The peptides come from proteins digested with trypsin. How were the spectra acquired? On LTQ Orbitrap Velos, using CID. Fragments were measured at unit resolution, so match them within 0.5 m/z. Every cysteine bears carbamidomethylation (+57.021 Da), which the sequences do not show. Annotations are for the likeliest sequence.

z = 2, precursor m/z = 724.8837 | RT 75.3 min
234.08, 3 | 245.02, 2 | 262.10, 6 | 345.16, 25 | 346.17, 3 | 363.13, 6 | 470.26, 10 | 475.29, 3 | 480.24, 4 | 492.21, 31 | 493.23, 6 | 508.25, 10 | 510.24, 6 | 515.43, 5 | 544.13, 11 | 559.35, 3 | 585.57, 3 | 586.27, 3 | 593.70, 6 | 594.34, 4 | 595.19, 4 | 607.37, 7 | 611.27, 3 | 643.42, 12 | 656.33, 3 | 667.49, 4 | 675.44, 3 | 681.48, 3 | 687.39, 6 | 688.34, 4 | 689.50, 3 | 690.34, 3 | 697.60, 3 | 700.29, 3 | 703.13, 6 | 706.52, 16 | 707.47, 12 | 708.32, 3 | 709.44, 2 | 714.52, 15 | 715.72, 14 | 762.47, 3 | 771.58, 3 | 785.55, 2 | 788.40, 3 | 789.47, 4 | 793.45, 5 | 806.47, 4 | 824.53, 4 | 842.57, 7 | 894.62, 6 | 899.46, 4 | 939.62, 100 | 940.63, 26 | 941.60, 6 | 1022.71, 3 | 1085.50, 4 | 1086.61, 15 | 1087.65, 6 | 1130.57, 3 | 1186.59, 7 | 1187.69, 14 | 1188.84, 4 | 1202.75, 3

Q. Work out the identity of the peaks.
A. 939.62 = y10, 492.21 = b4-18, 940.63 = y10 isotope, 345.16 = b3-18, 1086.61 = y11, 714.52 = y7, 1187.69 = y12, 643.42 = y6, 544.13 = y11^2, 470.26 = y10^2, 842.57 = y9, 607.37 = b5, 262.10 = b2, 363.13 = b3, 1087.65 = y11 isotope, 510.24 = b4, 515.43 = y4, 1188.84 = y12 isotope, 806.47 = b8, 789.47 = b8-17, 788.40 = b8-18, 586.27 = y5, 234.08 = a2, 785.55 = y8, 245.02 = b2-17

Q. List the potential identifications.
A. NFTFPGAAGAQVIR - 0.99

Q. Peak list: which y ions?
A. y4, y5, y6, y7, y8, y9, y10, y11 and y12.

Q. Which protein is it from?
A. Phosphoglucomutase/phosphomannomutase (MXAN_5717, Q1D0G8), residues 458 to 471.